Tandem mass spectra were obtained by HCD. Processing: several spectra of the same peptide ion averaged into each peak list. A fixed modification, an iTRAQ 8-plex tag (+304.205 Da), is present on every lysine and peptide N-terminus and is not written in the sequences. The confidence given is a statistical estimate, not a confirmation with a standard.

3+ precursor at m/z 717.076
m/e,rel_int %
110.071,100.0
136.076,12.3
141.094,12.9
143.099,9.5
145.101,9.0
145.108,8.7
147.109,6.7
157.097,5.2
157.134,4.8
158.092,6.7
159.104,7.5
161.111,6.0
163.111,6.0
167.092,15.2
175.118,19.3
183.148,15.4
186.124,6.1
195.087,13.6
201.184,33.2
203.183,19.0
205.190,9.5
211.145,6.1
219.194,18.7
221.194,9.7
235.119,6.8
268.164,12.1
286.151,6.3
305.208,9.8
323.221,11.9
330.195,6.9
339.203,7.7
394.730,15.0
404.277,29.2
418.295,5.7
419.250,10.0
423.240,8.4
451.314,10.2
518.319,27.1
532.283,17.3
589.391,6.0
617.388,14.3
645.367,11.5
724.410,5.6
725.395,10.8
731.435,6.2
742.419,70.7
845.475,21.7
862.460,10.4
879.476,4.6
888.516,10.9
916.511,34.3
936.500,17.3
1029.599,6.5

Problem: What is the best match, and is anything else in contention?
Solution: VNVNGGAIAIGHPLGATGAR
Probability correct: 0.99

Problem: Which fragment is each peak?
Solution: Imm-H 110.071 | y1-NH3 158.092 | internal-GH-CO 167.092 | y1 175.118 | internal-PL-CO 183.148 | internal-GH 195.087 | internal-PL 211.145 | internal-HP 235.119 | internal-PLG 268.164 | y3-NH3 286.151 | cleaved tag 305.208 | internal-PLGA 339.203 | b1 404.277 | b2 518.319 | y6 532.283 | a3 589.391 | b3 617.388 | y7 645.367 | y8-H2O 724.410 | y8-NH3 725.395 | b4 731.435 | y8 742.419 | b6 845.475 | y9-NH3 862.460 | y9 879.476 | a7 888.516 | b7 916.511 | y10 936.500 | b8 1029.599